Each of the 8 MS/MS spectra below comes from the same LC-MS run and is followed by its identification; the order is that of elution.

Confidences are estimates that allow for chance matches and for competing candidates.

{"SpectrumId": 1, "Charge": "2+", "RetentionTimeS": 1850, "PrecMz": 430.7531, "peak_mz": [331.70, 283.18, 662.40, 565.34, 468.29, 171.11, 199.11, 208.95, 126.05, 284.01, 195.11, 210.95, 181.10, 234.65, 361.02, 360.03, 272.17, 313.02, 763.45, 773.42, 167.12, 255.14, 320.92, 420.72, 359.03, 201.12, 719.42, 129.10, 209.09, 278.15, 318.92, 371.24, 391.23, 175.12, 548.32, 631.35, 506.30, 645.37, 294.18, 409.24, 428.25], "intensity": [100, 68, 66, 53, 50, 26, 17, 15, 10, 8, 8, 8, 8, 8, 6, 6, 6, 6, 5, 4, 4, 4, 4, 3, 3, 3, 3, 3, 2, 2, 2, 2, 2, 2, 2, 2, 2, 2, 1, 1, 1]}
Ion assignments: [(167.12, "internal PP-CO"), (171.11, "a_2"), (175.12, "y_1"), (181.10, "b_2-H2O"), (195.11, "internal PP"), (199.11, "b_2"), (234.65, "y_4 2+"), (255.14, "y_2-NH3"), (272.17, "y_2"), (278.15, "b_3-H2O"), (283.18, "y_5 2+"), (294.18, "internal PPV"), (331.70, "y_6 2+"), (371.24, "y_3"), (391.23, "internal PPPV"), (468.29, "y_4"), (548.32, "y_5-NH3"), (565.34, "y_5"), (645.37, "y_6-NH3"), (662.40, "y_6"), (763.45, "y_7")]
Sequence: PTPPPVPR
Confidence: 0.99
Monoisotopic mass: 859.4916 Da
Error: +0.1 ppm
Protein's organism: Homo sapiens

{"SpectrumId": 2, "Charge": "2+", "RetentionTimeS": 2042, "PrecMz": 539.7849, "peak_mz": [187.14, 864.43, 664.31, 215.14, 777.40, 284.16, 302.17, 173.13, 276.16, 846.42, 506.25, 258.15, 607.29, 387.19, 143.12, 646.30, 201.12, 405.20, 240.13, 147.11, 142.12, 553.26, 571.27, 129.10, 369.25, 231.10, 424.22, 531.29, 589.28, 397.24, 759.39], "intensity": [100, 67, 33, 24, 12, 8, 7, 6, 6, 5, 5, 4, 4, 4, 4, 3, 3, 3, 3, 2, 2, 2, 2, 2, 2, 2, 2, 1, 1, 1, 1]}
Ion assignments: [(129.10, "y_1-H2O"), (147.11, "y_1"), (173.13, "internal LS-CO"), (187.14, "a_2"), (201.12, "internal LS"), (215.14, "b_2"), (231.10, "internal TE"), (258.15, "y_2-H2O"), (276.16, "y_2"), (284.16, "b_3-H2O"), (302.17, "b_3"), (387.19, "y_3-H2O"), (397.24, "b_4-H2O"), (405.20, "y_3"), (506.25, "y_4"), (589.28, "y_5-H2O"), (607.29, "y_5"), (646.30, "y_6-H2O"), (664.31, "y_6"), (759.39, "y_7-H2O"), (777.40, "y_7"), (846.42, "y_8-H2O"), (864.43, "y_8")]
Sequence: TLSLGTTEEK
Confidence: 0.99
Monoisotopic mass: 1077.5554 Da
Error: -0.1 ppm
Protein's organism: Homo sapiens

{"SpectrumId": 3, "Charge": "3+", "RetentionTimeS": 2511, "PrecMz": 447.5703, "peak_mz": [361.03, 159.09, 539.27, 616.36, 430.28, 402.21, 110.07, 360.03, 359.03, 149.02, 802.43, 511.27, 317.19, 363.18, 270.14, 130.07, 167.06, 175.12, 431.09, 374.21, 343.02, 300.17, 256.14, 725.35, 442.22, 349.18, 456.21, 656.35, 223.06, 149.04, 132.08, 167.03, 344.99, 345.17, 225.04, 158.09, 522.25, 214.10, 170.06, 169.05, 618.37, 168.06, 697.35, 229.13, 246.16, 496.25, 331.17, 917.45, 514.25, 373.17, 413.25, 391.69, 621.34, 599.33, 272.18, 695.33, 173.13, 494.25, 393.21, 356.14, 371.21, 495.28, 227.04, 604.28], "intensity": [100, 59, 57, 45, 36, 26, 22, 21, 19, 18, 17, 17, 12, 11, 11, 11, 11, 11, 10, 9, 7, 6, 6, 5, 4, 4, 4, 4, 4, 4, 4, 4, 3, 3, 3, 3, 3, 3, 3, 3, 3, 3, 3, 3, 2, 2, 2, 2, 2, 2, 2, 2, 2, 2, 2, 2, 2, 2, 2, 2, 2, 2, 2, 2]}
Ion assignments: [(110.07, "Imm-H"), (158.09, "y_1-NH3"), (159.09, "Imm-W"), (175.12, "y_1"), (229.13, "y_2-NH3"), (246.16, "y_2"), (270.14, "b_5 2+"), (300.17, "y_3-NH3"), (317.19, "y_3"), (331.17, "b_3"), (345.17, "internal WW-CO"), (363.18, "b_6 2+"), (371.21, "internal WLA"), (373.17, "internal WW"), (374.21, "a_4"), (393.21, "y_6-NH3 2+"), (402.21, "b_4"), (413.25, "y_4-NH3"), (430.28, "y_4"), (456.21, "b_7 2+"), (511.27, "a_5"), (539.27, "b_5"), (599.33, "y_5-NH3"), (616.36, "y_5"), (697.35, "a_6"), (725.35, "b_6"), (802.43, "y_6")]
Sequence: RSSAHWWLAAR
Confidence: 0.99
Monoisotopic mass: 1339.6898 Da
Error: -0.5 ppm
Protein's organism: Homo sapiens

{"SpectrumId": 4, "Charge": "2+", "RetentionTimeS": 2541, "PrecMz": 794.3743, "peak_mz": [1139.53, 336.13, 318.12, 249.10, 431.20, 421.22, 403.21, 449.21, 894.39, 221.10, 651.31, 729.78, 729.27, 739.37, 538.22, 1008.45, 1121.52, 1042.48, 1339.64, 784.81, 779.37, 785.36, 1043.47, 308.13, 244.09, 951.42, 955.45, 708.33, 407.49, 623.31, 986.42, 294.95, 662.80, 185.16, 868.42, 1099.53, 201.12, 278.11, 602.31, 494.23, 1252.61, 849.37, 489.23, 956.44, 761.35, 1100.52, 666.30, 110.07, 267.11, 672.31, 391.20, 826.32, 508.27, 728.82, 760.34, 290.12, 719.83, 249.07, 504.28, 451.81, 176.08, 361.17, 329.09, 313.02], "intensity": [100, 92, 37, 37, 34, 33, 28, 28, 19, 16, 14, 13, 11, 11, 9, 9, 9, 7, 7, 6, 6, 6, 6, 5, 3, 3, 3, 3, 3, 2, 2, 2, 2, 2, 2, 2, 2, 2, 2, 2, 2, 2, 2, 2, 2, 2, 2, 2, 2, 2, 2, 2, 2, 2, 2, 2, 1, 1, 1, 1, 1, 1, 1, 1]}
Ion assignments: [(110.07, "Imm-H"), (201.12, "internal SL"), (221.10, "a_2"), (244.09, "internal GAD"), (249.10, "b_2"), (267.11, "internal EH"), (308.13, "a_3"), (318.12, "b_3-H2O"), (336.13, "b_3"), (361.17, "y_4"), (421.22, "a_4"), (431.20, "b_4-H2O"), (449.21, "b_4"), (489.23, "y_6"), (538.22, "internal PSSEH"), (602.31, "y_7"), (651.31, "internal PSSEHL"), (662.80, "b_13-H2O 2+"), (728.82, "b_15 2+"), (739.37, "y_8"), (849.37, "b_8"), (868.42, "y_9"), (955.45, "y_10"), (986.42, "b_9"), (1042.48, "y_11"), (1121.52, "y_12-H2O"), (1139.53, "y_12"), (1252.61, "y_13"), (1339.64, "y_14")]
Sequence: [Gln->pyro-Glu]-QHSLPSSEHLGADGGL
Confidence: 0.99
Monoisotopic mass: 1586.7325 Da
Error: +1.0 ppm
Protein's organism: Homo sapiens

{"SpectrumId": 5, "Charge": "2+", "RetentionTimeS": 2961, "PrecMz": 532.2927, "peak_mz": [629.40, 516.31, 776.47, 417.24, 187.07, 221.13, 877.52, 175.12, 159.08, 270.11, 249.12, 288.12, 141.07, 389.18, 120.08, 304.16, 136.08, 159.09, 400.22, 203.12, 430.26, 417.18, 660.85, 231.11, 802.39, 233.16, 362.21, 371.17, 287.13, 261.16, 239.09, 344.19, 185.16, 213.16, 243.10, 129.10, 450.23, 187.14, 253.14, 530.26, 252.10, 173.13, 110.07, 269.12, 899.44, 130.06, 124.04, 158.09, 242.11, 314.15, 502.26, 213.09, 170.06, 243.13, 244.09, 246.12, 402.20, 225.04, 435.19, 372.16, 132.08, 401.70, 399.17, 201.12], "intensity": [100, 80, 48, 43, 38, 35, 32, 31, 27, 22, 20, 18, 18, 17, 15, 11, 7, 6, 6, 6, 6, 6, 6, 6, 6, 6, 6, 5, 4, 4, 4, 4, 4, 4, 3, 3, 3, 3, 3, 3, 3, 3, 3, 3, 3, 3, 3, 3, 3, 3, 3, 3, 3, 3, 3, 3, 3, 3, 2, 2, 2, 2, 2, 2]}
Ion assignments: [(120.08, "Imm-F"), (158.09, "y_1-NH3"), (159.08, "a_2"), (175.12, "y_1"), (185.16, "internal LV-CO"), (187.07, "b_2"), (213.16, "internal LV"), (221.13, "internal TF-CO"), (231.11, "internal TF-H2O"), (233.16, "internal FL-CO"), (243.13, "internal LE"), (249.12, "internal TF"), (261.16, "internal FL"), (270.11, "b_3-H2O"), (287.13, "y_2-NH3"), (288.12, "b_3"), (304.16, "y_2"), (344.19, "internal TFL-H2O"), (362.21, "internal TFL"), (400.22, "y_3-NH3"), (417.18, "b_4-H2O"), (417.24, "y_3"), (430.26, "y_7-H2O 2+"), (435.19, "b_4"), (516.31, "y_4"), (530.26, "b_5-H2O"), (629.40, "y_5"), (776.47, "y_6"), (877.52, "y_7")]
Sequence: GETFLVLER
Confidence: 0.99
Monoisotopic mass: 1062.5710 Da
Error: -0.1 ppm
Protein's organism: Homo sapiens

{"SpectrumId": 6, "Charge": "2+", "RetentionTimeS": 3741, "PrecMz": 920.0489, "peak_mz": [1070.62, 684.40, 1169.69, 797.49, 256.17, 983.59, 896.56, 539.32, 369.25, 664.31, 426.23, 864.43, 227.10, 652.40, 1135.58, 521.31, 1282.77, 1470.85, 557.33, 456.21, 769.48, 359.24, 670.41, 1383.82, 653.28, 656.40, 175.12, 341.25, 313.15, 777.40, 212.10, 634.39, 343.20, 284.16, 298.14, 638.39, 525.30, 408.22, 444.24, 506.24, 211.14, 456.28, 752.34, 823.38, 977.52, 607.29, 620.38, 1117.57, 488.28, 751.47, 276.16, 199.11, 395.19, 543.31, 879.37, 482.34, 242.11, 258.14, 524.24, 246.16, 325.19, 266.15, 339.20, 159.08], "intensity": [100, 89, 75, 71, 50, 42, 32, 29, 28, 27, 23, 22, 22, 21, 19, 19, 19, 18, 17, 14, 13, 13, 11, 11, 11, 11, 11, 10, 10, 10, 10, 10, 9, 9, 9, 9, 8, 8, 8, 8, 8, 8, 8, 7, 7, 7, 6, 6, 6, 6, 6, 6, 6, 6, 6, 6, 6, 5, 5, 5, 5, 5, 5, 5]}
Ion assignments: [(175.12, "y_1"), (211.14, "internal LP"), (246.16, "y_2"), (256.17, "b_3"), (341.25, "a_4"), (359.24, "y_3"), (369.25, "b_4"), (456.28, "b_5"), (488.28, "y_4"), (539.32, "b_6-H2O"), (557.33, "b_6"), (652.40, "b_7-H2O"), (670.41, "b_7"), (684.40, "y_6"), (751.47, "b_8-H2O"), (769.48, "b_8"), (797.49, "y_7"), (896.56, "y_8"), (983.59, "y_9"), (1070.62, "y_10"), (1169.69, "y_11"), (1282.77, "y_12"), (1383.82, "y_13"), (1470.85, "y_14")]
Sequence: AAIISTLVSSVLPVELAR
Confidence: 0.99
Monoisotopic mass: 1838.0877 Da
Error: -2.4 ppm
Protein's organism: Homo sapiens
Likely also present: ASAPEPPAEEEVATGTTSASDDLEALGTLSLGTTEEK, 4+, precursor 919.44. Ions: b_2 159.08, y_2 276.16, b_5 456.21, y_4 506.24, y_5 607.29, y_6 664.31, y_7 777.40, y_8 864.43, y_11 1135.58

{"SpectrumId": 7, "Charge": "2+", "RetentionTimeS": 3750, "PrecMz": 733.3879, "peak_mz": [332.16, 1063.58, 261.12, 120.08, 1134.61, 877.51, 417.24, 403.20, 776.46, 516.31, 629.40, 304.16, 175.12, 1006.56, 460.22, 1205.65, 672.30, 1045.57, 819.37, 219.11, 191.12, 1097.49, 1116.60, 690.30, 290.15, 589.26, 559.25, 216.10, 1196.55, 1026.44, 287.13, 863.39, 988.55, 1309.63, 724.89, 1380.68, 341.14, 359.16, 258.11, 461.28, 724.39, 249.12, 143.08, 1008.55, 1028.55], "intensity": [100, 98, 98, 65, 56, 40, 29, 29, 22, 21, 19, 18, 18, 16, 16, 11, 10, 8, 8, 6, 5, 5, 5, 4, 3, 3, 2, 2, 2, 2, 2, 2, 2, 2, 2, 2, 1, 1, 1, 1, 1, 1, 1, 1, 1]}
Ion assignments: [(120.08, "Imm-F"), (143.08, "internal AA"), (175.12, "y_1"), (191.12, "internal FA-CO"), (219.11, "internal FA"), (249.12, "internal TF"), (258.11, "internal AGE"), (261.12, "b_2"), (287.13, "y_2-NH3"), (290.15, "internal FAA"), (304.16, "y_2"), (332.16, "b_3"), (359.16, "internal AGET"), (403.20, "b_4"), (417.24, "y_3"), (460.22, "b_5"), (461.28, "internal TFLV"), (516.31, "y_4"), (589.26, "b_6"), (629.40, "y_5"), (672.30, "b_7-H2O"), (690.30, "b_7"), (724.39, "p-H2O 2+"), (724.89, "p-H2O 2+ isotope"), (776.46, "y_6"), (819.37, "b_8-H2O"), (877.51, "y_7"), (988.55, "y_8-H2O"), (1006.56, "y_8"), (1045.57, "y_9-H2O"), (1063.58, "y_9"), (1116.60, "y_10-H2O"), (1134.61, "y_10"), (1205.65, "y_11")]
Sequence: [Acetyl]-AFAAGETFLVLER
Confidence: 0.99
Monoisotopic mass: 1464.7613 Da
Error: -0.0 ppm
Protein's organism: Homo sapiens
Likely also present: NEFESVLALVAYYQMEHR, 3+, precursor 733.69. Ions: y_6 863.39, y_7 1026.44, y_9 1196.55, y_10 1309.63

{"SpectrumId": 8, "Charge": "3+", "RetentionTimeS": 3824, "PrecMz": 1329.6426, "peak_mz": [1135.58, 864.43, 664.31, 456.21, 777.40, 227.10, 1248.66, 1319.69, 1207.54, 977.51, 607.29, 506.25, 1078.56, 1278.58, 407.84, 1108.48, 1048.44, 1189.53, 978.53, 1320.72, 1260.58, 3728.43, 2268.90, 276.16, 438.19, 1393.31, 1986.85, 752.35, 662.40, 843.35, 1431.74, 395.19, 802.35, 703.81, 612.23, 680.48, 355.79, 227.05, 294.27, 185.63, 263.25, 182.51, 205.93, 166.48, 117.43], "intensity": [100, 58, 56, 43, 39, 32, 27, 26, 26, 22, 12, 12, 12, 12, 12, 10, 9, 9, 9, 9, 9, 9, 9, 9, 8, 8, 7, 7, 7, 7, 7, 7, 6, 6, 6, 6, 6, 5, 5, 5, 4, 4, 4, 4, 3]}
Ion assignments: [(227.10, "internal PE"), (276.16, "y_2"), (395.19, "internal APEP"), (506.25, "y_4"), (607.29, "y_5"), (664.31, "y_6"), (777.40, "y_7"), (864.43, "y_8"), (977.51, "y_9"), (1078.56, "y_10"), (1135.58, "y_11"), (1248.66, "y_12"), (1319.69, "y_13"), (1431.74, "y_14-NH3")]
Sequence: PSKASAPEPPAEEEVATGTTSASDDLEALGTLSLGTTEEK
Confidence: 0.90
Monoisotopic mass: 3985.9015 Da
Error: +1.1 ppm
Protein's organism: Homo sapiens

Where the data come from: Organism: Homo sapiens. Fragmentation mode: HCD.